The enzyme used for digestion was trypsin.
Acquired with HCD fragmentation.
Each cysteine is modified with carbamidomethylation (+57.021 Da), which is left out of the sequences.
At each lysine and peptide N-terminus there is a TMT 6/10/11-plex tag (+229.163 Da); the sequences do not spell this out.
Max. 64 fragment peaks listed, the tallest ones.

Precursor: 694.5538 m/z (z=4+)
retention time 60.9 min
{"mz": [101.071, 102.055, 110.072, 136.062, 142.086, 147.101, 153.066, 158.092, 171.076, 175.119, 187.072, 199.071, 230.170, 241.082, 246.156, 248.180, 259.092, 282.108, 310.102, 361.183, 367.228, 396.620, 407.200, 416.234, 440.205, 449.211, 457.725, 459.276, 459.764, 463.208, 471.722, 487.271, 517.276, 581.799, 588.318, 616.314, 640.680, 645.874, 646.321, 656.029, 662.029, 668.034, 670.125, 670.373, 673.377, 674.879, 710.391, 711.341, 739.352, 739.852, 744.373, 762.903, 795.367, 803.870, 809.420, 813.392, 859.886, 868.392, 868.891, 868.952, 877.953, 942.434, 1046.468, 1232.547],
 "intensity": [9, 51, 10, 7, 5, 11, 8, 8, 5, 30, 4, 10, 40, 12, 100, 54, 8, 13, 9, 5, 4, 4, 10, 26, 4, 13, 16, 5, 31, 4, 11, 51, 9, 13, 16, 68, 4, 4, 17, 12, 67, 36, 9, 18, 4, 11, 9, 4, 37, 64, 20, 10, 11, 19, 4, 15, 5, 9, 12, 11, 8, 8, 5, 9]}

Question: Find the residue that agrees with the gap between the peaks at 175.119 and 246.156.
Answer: The gap equals 71.037 and corresponds to alanine (A), which has a residue mass of 71.037.

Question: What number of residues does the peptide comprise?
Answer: The peptide is 20 residues long.

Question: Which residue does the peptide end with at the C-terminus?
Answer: It is arginine (R).

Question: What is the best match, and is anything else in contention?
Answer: GEAEQS(ph)EEEGEEEDKAEDAR, probability 99%

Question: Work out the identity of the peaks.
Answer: 175.119 = y1 +R; 246.156 = y2 +A; 361.183 = y3 +D; 459.764 = y6²⁺ +KAE; 517.276 = y7²⁺ +D; 581.799 = y8²⁺ +E; 646.321 = y9²⁺ +E; 739.352 = y11²⁺ +GE; 803.870 = y12²⁺ +E; 868.392 = y13²⁺ +E; 416.234 = b2 +GE; 487.271 = b3 +A; 616.314 = b4 +E; 744.373 = b5 +Q; 158.092 = y1-NH3; 859.886 = y13-NH3²⁺; 813.392 = b6-H3PO4; 942.434 = b7-H3PO4; 459.276 = a3; 588.318 = a4; 187.072 = EG internal; 241.082 = EE-H2O internal; 259.092 = EE internal; 101.071 = immonium Q; 102.055 = immonium E; 230.170 = intact tag; 739.852 = y11²⁺+i; 868.891 = y13²⁺+i

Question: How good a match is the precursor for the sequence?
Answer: The mass error is +1.9 ppm, as the calculated m/z is 694.5525.

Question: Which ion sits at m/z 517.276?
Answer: At m/z 517.276: y7²⁺, corresponding to the last 7 residues (DKAEDAR), charge 2+.